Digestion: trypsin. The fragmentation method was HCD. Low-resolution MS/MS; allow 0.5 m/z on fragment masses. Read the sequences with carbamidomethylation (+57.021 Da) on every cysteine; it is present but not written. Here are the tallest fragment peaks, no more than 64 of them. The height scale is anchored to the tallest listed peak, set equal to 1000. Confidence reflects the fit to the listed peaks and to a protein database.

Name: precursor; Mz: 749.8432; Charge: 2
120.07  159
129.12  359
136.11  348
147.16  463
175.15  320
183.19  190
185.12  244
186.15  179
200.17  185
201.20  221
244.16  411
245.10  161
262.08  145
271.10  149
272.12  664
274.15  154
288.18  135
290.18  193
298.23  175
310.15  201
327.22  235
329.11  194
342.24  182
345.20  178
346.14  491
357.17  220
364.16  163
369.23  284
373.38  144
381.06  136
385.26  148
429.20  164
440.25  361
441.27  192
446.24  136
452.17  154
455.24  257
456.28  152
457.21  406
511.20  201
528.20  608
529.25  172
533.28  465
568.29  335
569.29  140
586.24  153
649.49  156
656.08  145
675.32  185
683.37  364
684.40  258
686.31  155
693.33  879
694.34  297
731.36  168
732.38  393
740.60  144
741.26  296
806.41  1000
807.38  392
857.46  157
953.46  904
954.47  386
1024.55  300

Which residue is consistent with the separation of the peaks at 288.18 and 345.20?
A gap of 57.02 fits glycine (G), residue mass 57.02.

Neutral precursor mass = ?
Evaluating 2 × (m/z − 1.00728) gives 1497.672 Da.

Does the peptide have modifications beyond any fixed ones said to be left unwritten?
No, nothing to report.

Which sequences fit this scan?
ECGQAFLCSTGLR [almost certain, 99%]

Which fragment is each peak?
120.07 → F immonium
175.15 → y1
262.08 → a2
272.12 → b2-H2O
288.18 → y2
290.18 → b2
327.22 → y3-H2O
329.11 → b3-H2O
345.20 → y3
446.24 → y4
457.21 → b4-H2O
528.20 → b5-H2O
533.28 → y5
675.32 → y6-H2O or b6-H2O
693.33 → y6
694.34 → y6 isotope
806.41 → y7
807.38 → y7 isotope
953.46 → y8
954.47 → y8 isotope
1024.55 → y9

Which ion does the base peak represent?
mz=806.41; ion=y7; description=the last 7 residues (LCSTGLR), charge 1+